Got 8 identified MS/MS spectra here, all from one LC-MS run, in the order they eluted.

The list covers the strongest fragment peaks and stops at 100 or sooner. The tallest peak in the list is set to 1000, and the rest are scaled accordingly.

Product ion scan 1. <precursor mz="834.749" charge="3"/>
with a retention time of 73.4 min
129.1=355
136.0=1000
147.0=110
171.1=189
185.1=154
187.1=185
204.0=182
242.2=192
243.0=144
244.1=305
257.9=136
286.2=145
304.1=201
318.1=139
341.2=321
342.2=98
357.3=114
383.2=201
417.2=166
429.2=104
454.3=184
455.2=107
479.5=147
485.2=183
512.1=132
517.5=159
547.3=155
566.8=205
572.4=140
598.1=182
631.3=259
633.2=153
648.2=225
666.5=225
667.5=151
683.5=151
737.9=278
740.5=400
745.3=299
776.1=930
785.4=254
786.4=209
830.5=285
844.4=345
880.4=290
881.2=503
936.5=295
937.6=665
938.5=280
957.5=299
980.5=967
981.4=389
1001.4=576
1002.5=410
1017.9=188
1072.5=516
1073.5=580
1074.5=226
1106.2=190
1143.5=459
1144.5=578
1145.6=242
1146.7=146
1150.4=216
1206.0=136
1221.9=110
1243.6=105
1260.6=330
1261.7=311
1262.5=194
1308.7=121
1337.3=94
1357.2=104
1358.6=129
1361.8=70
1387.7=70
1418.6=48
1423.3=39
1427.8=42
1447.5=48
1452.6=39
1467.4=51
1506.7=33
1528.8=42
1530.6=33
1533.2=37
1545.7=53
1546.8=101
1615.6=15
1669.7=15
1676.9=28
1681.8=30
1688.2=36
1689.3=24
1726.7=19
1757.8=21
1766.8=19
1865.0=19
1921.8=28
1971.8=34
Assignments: y1+ +K 147.0 | y2+ +G 204.0 | y6+ 785.4 | y8+ +SE 1001.4 | y9+ +A 1072.5 | y10+ +A 1143.5 | y10++ 572.4 | y14+ 1545.7 | y16+ +VI 1757.8 | y20++ 1106.2 | y20+++ 737.9 | b2+ +AG 129.1 | b7+ 745.3 | b8+ +V 844.4 | b9+ +I 957.5 | b9++ 479.5 | b12+ +GMD 1260.6 | b12++ 631.3 | b21++ 1150.4 | y2-NH3+ 187.1 | y14-NH3+ 1528.8 | imm Y 136.0 | y8+ M+1 1002.5 | b12+ M+1 1261.7
First choice: AGYPDKIVIGMDVAASEFYRDGK
Confidence: very strong, 99%

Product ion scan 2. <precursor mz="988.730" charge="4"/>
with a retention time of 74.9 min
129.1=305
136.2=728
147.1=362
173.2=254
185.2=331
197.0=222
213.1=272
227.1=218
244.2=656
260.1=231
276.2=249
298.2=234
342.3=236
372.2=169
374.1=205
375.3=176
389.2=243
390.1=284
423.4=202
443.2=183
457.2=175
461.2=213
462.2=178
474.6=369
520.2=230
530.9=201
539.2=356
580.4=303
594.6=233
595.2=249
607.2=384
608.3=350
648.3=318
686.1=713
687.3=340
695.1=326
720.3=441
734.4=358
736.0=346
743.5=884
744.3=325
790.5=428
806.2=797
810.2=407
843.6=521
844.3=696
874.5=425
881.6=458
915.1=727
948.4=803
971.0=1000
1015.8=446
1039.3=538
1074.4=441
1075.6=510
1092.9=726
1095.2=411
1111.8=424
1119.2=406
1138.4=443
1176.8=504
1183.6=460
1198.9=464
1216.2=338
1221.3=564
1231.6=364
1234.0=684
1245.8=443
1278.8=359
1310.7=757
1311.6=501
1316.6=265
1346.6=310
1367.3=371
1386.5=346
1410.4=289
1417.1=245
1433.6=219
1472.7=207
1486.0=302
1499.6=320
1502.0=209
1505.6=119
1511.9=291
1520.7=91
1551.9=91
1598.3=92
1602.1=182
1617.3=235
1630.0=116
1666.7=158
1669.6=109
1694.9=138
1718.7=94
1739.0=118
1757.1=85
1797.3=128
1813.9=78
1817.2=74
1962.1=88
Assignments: y1+ +K 147.1 | y2+ +E 276.2 | y4+ +DE 520.2 | y5+ +S 607.2 | y6+ +L 720.3 | y8+ +EV 948.4 | y12+ 1310.7 | y15+ +QDL 1666.7 | y16+ +F 1813.9 | y22++ 1234.0 | b2+ +LA 185.2 | b3+ +L 298.2 | b5+ +QL 539.2 | b12++ 686.1 | b13++ +D 743.5 | b23+++ 881.6 | b32+++ 1183.6 | y1-H2O+ 129.1 | y14-H2O+ 1520.7 | y29-H2O++ 1630.0 | y19++ or y29+++ 1092.9 | imm Y 136.2 | y12+ M+1 1311.6
First choice: LALQLHPDRNPDDPNAQDKFQDLGAAYEVLSDEEK
Confidence: very strong, 99%

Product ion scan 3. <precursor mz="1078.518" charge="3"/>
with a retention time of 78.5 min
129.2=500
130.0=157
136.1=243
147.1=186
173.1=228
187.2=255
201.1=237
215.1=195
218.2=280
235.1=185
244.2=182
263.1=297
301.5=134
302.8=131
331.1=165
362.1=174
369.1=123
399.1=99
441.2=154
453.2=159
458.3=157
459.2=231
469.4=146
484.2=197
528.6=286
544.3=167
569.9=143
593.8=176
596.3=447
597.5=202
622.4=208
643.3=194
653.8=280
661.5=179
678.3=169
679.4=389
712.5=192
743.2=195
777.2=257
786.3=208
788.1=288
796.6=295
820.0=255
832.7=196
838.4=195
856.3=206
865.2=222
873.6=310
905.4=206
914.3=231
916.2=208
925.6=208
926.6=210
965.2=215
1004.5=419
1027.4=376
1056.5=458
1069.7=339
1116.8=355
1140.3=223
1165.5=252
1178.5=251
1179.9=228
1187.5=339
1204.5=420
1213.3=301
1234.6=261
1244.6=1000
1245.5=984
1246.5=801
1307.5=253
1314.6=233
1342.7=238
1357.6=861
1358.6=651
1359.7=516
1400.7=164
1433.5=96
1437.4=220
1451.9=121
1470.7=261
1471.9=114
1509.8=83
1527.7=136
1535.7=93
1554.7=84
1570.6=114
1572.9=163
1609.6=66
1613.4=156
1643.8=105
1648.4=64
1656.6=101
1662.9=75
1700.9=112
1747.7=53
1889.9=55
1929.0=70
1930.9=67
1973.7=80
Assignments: y1+ +K 147.1 | y2+ +A 218.2 | y3+ +I 331.1 | y4+ +Q 459.2 | y5+ +H 596.3 | y8+ +DVD 925.6 | y9+ +M 1056.5 | y10+ +M 1187.5 | y11+ +G 1244.6 | y12+ +L 1357.6 | y12++ 679.4 | y13+ +I 1470.7 | y18+ 1929.0 | y18++ 965.2 | y22++ 1165.5 | y23+++ +Q 820.0 | b2+ +MM 263.1 | b3+ +V 362.1 | b8+ 905.4 | b8++ 453.2 | b9+ +V 1004.5 | b11+ +TV 1204.5 | b15++ 796.6 | b16+ +A 1662.9 | y1-H2O+ 129.2 | y2-NH3+ 201.1 | y14-NH3+ 1554.7 | b17-H2O++ 873.6 | a2+ 235.1 | b7+ or y22+++ 777.2 | b29-NH3++ or b29-H2O++ 1535.7 | y5+ M+1 597.5 | y11+ M+1 1245.5 | y12+ M+1 1358.6 | y13+ M+1 1471.9
First choice: MMVDKDGQVTVTNDGATILGMMDVDHQIAK
Confidence: very strong, 99%

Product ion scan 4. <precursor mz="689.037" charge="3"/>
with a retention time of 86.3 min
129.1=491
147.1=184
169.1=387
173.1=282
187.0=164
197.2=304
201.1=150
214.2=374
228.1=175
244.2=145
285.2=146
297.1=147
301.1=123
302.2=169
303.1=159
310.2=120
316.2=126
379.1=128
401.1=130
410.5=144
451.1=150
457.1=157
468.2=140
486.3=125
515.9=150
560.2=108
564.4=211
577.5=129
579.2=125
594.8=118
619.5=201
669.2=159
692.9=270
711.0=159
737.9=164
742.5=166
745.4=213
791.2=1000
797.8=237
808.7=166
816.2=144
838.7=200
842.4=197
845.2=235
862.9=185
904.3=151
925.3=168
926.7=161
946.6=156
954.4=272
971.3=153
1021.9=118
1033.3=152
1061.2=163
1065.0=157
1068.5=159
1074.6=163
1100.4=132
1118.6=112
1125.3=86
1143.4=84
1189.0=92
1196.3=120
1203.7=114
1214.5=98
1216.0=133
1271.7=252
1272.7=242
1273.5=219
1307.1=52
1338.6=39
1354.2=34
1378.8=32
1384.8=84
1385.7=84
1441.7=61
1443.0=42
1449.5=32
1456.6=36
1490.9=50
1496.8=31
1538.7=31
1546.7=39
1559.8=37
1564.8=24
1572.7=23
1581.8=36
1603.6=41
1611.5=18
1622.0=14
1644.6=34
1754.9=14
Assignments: y1+ +K 147.1 | y7+ 954.4 | y9+ +FL 1214.5 | y10+ +G 1271.7 | y11+ +L 1384.8 | y11++ 692.9 | y12++ +V 742.5 | y16++ 926.7 | b3+ +GGV 214.2 | b4+ +A 285.2 | b16++ 845.2 | y1-H2O+ 129.1 | b14-H2O+ 1385.7 | y13++ or y6+ 791.2 | y10+ M+1 1272.7
First choice: GGVASLPVLGFLYEERETK
Confidence: very strong, 99%

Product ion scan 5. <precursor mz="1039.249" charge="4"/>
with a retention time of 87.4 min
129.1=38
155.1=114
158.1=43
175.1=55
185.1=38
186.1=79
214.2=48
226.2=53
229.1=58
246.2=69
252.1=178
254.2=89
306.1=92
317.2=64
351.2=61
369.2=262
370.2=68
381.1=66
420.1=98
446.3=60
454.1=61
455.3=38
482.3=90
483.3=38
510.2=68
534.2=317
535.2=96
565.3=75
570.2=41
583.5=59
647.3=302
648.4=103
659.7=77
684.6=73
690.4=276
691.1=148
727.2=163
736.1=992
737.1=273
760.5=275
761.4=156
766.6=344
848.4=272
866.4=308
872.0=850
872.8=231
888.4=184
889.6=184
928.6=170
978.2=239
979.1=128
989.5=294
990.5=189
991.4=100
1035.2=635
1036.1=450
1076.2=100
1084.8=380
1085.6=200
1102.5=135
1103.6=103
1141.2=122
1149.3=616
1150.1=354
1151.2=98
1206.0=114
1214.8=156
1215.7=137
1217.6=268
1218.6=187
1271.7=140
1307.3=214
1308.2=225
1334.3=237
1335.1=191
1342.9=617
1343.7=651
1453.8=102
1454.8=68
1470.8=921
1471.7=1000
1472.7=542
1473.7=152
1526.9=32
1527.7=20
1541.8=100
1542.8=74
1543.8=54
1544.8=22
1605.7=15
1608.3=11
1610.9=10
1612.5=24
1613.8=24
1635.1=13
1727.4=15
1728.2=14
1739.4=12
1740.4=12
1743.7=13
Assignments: y1+ +R 175.1 | y2+ +M 306.1 | y3+ +N 420.1 | y4+ +N 534.2 | y5+ +L 647.3 | y6+ +L 760.5 | y7+ +Q 888.4 | y8+ +T 989.5 | y9+ +L 1102.5 | y10+ +D 1217.6 | y13+ +PGV 1470.8 | y13++ 736.1 | y14+ +A 1541.8 | b2+ +NH 252.1 | b3+ +E 381.1 | b4+ +E 510.2 | b16++ 928.6 | b17++ +V 978.2 | b19++ +NV 1084.8 | b20++ +E 1149.3 | b20+++ 766.6 | b21++ +M 1214.8 | b22++ +N 1271.7 | b22+++ 848.4 | b23++ +A 1307.3 | b23+++ 872.0 | b24++ +A 1342.9 | b28++ 1526.9 | y1-NH3+ 158.1 | y13-NH3+ 1453.8 | y4+ M+1 535.2 | y5+ M+1 648.4 | y6+ M+1 761.4 | y8+ M+1 990.5 | y9+ M+1 1103.6 | y10+ M+1 1218.6 | y13-NH3+ M+1 1454.8 | y13+ M+1 1471.7 | y14+ M+1 1542.8
First choice: NHEEEMKDLRNVSTGDVNVEMNAAPGVDLTQLLNNMR
Confidence: very strong, 99%

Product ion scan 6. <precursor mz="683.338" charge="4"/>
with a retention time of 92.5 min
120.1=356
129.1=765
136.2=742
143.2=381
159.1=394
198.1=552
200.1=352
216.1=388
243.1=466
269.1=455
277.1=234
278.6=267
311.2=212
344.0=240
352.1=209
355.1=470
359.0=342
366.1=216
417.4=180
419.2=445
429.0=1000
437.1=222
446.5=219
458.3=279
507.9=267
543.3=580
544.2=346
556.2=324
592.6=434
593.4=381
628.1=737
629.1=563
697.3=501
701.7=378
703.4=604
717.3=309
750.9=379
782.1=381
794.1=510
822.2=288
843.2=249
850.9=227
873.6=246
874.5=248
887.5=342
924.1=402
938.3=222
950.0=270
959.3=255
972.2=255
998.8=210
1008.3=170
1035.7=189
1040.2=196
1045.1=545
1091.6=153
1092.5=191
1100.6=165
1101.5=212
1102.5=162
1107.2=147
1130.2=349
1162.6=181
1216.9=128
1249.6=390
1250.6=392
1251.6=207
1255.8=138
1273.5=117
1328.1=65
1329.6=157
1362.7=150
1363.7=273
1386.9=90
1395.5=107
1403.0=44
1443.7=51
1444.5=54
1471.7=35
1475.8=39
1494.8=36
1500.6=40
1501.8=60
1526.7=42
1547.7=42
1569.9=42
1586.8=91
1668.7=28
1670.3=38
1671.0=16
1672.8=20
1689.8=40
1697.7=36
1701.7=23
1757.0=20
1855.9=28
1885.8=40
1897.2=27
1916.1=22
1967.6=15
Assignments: y3+ +LMR 419.2 | y4+ +H 556.2 | y4++ 278.6 | y5+ +F 703.4 | y5++ 352.1 | y7+ +GI 873.6 | y9+ +CD 1091.6 | y10+ +A 1162.6 | y11+ +S 1249.6 | y12+ +I 1362.7 | y14+ +SH 1586.8 | y14++ 794.1 | y15++ +L 850.9 | y16++ +F 924.1 | y17++ +A 959.3 | y19++ +GN 1045.1 | y19+++ 697.3 | y20++ +L 1101.5 | y21++ +G 1130.2 | b2+ +GA 129.1 | b3+ +S 216.1 | y26-H2O++ 1328.1 | b3-H2O+ 198.1 | b4-H2O+ 269.1 | imm F 120.1
First choice: GASAGQGLGNAFLSHISACDGIFHLMR
Confidence: very strong, 99%

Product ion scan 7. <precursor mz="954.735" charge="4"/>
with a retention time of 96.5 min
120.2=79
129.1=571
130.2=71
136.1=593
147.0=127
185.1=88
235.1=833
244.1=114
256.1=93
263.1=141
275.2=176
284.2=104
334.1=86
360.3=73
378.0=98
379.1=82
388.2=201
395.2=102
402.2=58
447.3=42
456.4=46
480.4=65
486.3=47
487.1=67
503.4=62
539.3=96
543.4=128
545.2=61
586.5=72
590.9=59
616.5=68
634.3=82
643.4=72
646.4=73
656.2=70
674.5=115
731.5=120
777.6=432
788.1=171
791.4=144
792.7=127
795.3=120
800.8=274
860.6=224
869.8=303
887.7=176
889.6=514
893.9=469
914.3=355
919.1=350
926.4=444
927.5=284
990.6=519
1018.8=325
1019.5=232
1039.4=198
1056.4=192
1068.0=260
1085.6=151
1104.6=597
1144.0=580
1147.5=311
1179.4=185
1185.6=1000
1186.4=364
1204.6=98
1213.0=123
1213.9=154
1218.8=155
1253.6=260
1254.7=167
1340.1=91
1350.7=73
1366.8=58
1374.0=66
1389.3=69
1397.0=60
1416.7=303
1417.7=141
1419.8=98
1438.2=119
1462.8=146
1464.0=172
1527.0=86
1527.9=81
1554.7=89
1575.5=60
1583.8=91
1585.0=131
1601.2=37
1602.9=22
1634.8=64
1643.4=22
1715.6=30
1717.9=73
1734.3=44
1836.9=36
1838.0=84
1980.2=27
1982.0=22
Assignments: y1+ +K 147.0 | y2+ +K 275.2 | y3+ +L 388.2 | y4+ +D 503.4 | y5+ +L 616.5 | y10+ 1253.6 | y11+ +Y 1416.7 | y12++ +H 777.6 | y14+ +PW 1836.9 | y14++ 919.1 | y19++ 1213.9 | y27+++ 1085.6 | y28+++ +G 1104.6 | y30+++ +DQ 1185.6 | b2+ +YV 263.1 | b3+ +D 378.0 | b14++ 731.5 | b15++ +I 788.1 | b16++ +Y 869.8 | b18++ +LE 990.6 | b21+++ +PWH 800.8 | b23++ +YD 1340.1 | b24++ +V 1389.3 | b25++ +F 1462.8 | b26+++ +E 1018.8 | b27++ +F 1601.2 | b29+++ +LD 1144.0 | y1-H2O+ 129.1 | y4-NH3+ 486.3 | y19-H2O++ 1204.6 | b3-H2O+ 360.3 | b5-H2O+ 545.2 | b16-H2O++ 860.6 | a2+ 235.1 | b17++ or b24+++ 926.4 | y8+ or b19++ 1039.4 | imm F 120.2 | imm Y 136.1 | y10+ M+1 1254.7 | y11+ M+1 1417.7
First choice: YVDQGGNKRPGAFAIYLEPWHYDVFEFLDLKK
Confidence: very strong, 99%

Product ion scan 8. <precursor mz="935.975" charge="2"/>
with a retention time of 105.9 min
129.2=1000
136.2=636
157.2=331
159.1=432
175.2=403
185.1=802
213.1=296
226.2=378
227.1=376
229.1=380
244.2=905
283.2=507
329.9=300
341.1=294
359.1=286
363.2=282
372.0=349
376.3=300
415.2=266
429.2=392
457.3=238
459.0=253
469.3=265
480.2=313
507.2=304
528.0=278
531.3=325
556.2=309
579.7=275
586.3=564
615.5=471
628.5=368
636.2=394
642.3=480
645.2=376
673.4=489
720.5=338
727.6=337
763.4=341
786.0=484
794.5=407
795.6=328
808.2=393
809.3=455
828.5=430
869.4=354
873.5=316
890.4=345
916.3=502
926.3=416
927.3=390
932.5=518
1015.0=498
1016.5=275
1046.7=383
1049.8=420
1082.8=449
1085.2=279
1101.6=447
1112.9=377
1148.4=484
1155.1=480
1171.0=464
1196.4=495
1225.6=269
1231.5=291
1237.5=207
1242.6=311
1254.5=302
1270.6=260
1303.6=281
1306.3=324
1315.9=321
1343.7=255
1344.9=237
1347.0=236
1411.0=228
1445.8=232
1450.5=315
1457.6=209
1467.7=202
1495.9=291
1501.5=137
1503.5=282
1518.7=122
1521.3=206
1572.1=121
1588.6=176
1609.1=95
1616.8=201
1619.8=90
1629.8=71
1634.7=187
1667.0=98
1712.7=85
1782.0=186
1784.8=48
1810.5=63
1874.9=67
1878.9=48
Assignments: y2+ +PK 244.2 | y3+ +D 359.1 | y5+ +QV 586.3 | y6+ +S 673.4 | y9+ +WEI 1101.6 | y11+ +LE 1343.7 | y13++ +DE 794.5 | b2+ +AL 185.1 | y1-H2O+ 129.2 | y2-H2O+ 226.2 | y3-H2O+ 341.1 | y15-H2O+ 1782.0 | a2+ 157.2 | imm W 159.1 | y11+ M+1 1344.9
First choice: ALVDELEWEISQVDPK
Confidence: very strong, 99%

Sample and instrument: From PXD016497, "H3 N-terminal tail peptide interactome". Species: Xenopus laevis. Recorded for this sample: material: egg extract; extract: biotinylated H3.3 N-terminal tail peptide pull-down, streptavidin beads. Proteins were proteolysed with trypsin. The instrument was Orbitrap Fusion, and the fragmentation method was HCD. Low-resolution MS/MS; allow 0.5 m/z on fragment masses.